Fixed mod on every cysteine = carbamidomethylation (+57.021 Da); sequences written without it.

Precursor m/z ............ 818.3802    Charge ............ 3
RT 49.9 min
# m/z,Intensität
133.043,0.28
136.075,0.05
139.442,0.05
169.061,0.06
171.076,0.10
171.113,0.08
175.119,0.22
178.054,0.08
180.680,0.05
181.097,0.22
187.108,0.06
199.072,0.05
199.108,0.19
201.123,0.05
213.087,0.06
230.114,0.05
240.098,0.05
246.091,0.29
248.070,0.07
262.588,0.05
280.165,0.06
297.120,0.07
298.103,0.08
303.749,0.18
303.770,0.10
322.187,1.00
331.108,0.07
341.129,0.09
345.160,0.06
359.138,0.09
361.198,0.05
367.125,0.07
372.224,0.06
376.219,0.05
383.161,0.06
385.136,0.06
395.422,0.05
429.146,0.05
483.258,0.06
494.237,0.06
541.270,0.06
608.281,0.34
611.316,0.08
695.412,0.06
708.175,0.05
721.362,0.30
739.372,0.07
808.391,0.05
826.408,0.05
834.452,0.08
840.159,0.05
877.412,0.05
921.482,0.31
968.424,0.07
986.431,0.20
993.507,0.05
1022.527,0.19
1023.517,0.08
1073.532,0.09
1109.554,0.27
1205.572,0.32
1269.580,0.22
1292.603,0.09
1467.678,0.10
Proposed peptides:
#1 PTVGQQQSCPTCSTSLLNGDFR (very strong)
Modified residues: only the fixed ones
Elemental formula: C100H161N31O37S2
Monoisotopic mass: 2452.1111 Da
Mass error: +3.1 ppm
Explained intensity: 62%
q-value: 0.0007
Fragment annotation: 133.043 imm(C(cam)) | 171.113 a2 | 175.119 y1 | 181.097 b2-H2O | 199.108 b2 | 201.123 int(TV) | 248.070 int(SC) | 280.165 b3-H2O | 322.187 y2 | 341.129 int(CPT-H2O) | 359.138 int(CPT) | 483.258 b5 | 494.237 y4 | 608.281 y5 | 611.316 b6 | 721.362 y6 | 739.372 b7 | 808.391 b8-H2O | 826.408 b8 | 834.452 y7 | 921.482 y8 | 968.424 b9-H2O | 986.431 b9 | 1022.527 y9 | 1109.554 y10 | 1269.580 y11 | 1467.678 y13

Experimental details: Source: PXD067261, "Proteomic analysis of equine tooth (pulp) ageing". Sample organism: Equus caballus. Label-free proteomics of horse cheek tooth dental pulp to characterise protein changes with ageing and dental disease. Teeth came from mature adult, old healthy and diseased (apical infection) horses, with old healthy teeth as age-matched controls for disease. Sample details: material: dental pulp of cheek tooth; extract: guanidine hydrochloride extract. For digestion, trypsin was used. Instrument: Q Exactive HF.